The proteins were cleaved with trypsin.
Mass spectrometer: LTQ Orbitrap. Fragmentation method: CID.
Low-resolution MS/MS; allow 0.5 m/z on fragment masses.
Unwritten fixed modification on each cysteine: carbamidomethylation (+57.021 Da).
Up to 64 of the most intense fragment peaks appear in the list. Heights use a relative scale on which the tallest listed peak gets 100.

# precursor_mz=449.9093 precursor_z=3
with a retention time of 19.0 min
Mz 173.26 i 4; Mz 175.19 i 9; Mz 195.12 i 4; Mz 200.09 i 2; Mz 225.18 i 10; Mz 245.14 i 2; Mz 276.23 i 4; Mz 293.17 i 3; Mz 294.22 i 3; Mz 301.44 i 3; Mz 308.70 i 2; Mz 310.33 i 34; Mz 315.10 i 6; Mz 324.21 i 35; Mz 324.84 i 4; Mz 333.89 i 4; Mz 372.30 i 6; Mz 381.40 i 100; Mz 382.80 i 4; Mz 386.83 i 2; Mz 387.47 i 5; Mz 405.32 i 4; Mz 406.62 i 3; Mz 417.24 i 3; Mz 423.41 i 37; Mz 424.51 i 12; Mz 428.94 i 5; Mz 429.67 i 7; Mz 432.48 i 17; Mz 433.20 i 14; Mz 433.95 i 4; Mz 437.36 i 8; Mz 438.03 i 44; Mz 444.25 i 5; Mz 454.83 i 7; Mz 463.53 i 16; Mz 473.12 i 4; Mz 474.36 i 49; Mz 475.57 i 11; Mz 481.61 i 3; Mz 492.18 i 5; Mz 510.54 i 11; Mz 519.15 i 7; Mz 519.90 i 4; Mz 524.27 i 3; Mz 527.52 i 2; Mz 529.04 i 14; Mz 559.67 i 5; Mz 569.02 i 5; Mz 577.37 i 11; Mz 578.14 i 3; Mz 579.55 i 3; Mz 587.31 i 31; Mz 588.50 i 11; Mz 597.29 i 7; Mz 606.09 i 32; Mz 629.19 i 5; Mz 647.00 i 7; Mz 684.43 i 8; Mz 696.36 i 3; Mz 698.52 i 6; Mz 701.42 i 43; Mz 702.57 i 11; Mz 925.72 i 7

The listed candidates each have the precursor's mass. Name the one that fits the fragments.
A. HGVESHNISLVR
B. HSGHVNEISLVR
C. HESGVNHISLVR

Final answer: A, HGVESHNISLVR. Count of matched b and y ions: 19 for A, 10 for B and 10 for C.

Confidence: very strong
Fragment assignments: 381.40 b7++, 474.36 y4, 438.03 b8++, 701.42 y6, 423.41 b4, 324.21 b6++, 606.09 y11++, 587.31 y5 or b11++, 463.53 y8++, 529.04 b10-H2O++, 424.51 b4 isotope, 702.57 y6 isotope, 577.37 y10++, 175.19 y1, 925.72 y8, 276.23 b3-H2O, 195.12 b2, 405.32 b4-H2O, 294.22 b3